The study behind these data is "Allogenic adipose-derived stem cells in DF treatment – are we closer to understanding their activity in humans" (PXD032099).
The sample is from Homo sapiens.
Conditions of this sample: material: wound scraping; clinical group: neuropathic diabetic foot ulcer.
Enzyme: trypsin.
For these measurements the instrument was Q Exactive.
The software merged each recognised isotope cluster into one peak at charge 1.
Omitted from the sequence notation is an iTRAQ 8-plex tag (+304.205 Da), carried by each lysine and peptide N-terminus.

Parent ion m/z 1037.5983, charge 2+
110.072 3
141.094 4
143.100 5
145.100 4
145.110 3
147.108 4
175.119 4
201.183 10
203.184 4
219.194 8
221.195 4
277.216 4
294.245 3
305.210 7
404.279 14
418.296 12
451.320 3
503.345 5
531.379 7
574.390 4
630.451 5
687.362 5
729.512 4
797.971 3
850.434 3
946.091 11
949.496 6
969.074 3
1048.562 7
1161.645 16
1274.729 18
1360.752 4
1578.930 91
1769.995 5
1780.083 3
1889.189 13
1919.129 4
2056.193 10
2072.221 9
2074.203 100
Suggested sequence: VVAGVANALAH(ox)KYH
Assignment confidence: 0.30
Precursor neutral mass: 2073.182 Da
Peak identities:
110.072 3 imm. H
141.094 4 ?
143.100 5 ?
145.100 4 ?
145.110 3 ?
147.108 4 ?
175.119 4 ?
201.183 10 ?
203.184 4 ?
219.194 8 ?
221.195 4 ?
277.216 4 ?
294.245 3 ?
305.210 7 intact tag
404.279 14 b1
418.296 12 ?
451.320 3 ?
503.345 5 b2
531.379 7 ?
574.390 4 b3
630.451 5 ?
687.362 5 ?
729.512 4 ?
797.971 3 ?
850.434 3 ?
946.091 11 ?
949.496 6 ?
969.074 3 ?
1048.562 7 ?
1161.645 16 ?
1274.729 18 ?
1360.752 4 ?
1578.930 91 ?
1769.995 5 ?
1780.083 3 ?
1889.189 13 ?
1919.129 4 b13
2056.193 10 ?
2072.221 9 ?
2074.203 100 prec